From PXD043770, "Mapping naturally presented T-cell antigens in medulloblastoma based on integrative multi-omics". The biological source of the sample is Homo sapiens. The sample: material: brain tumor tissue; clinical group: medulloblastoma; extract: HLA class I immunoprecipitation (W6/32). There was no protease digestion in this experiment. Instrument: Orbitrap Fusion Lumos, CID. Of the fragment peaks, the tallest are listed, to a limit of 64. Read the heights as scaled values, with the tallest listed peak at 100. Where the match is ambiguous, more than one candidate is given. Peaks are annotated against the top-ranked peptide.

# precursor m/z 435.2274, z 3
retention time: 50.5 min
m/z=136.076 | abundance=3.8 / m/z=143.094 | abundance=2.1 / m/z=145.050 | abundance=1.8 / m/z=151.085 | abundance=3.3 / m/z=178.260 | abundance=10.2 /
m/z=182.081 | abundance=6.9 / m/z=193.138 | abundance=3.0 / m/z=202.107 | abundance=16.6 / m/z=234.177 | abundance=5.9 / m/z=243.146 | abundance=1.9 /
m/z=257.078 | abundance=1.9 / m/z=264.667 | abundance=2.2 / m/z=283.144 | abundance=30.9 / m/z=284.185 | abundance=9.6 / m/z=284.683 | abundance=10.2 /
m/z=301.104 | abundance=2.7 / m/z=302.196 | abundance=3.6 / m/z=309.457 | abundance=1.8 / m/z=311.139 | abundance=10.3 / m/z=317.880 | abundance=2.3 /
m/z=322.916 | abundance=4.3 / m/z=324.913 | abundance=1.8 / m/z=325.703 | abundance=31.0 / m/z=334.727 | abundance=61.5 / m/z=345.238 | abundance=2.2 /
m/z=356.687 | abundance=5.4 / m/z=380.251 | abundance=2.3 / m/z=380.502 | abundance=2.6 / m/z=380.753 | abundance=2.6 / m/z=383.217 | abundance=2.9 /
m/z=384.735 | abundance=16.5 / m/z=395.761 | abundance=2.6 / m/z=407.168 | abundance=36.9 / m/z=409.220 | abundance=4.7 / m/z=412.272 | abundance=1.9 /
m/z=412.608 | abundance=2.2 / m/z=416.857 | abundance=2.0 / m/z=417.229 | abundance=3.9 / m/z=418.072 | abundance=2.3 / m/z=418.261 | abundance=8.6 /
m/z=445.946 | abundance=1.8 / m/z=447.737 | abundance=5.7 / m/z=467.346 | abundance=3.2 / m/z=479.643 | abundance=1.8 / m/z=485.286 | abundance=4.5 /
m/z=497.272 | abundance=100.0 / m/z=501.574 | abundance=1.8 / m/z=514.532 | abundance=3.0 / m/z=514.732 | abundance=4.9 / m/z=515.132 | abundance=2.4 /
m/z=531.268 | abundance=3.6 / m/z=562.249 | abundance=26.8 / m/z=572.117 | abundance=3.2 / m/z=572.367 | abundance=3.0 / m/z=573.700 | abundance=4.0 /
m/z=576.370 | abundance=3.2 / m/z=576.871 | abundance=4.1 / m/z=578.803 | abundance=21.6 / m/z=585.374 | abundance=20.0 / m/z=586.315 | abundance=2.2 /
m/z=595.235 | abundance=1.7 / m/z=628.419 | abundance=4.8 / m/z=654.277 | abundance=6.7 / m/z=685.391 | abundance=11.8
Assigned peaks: 182.081 -> y_1 | 409.220 -> y_3 | 325.703 -> y_5++ | 383.217 -> y_6++ | 447.737 -> y_7++ | 497.272 -> y_8++ | 578.803 -> y_9++ | 311.139 -> b_2 | 654.277 -> b_5 | 283.144 -> a_2 | 136.076 -> imm. Y
Peptide: FYVEDLKARY [confident]
Modified residues: none
Chemical formula: C62H90N14O17
Theoretical neutral mass: 1302.6608 Da
Intensity explained: 39%
Source protein: Pre-mRNA-processing factor 40 homolog A (PRPF40A, O75400)
Location: 663-672
Species: Homo sapiens
Measured neutral mass: 1302.660 Da
Residues whose order the peaks leave open: L6-K7, A8-R9